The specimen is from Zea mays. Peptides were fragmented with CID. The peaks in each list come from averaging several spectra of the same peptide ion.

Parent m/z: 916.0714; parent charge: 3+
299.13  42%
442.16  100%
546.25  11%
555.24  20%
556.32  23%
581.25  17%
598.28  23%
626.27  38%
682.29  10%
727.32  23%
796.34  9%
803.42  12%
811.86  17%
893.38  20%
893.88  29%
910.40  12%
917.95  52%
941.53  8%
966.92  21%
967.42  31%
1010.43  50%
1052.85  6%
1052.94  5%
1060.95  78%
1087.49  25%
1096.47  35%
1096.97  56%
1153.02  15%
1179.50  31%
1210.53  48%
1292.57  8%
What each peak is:
442.16  b3
1060.95  y17^2
1096.97  y18^2 isotope
1010.43  y16^2
1210.53  y20^2
299.13  a2
626.27  b5
1096.47  y18^2
967.42  y15^2 isotope
893.88  y14^2 isotope
1087.49  y9
727.32  b6
598.28  a5
966.92  y15^2
893.38  y14^2
555.24  b4
811.86  y13^2
1153.02  y19^2
796.34  b7-H2O
Ranked matches:
1) YYDLATSFYEYGWGESFHFAHR (90%)
PTMs: none; Calculated mass: 2745.1925 Da; Backbone bonds with an ion: 9 of 21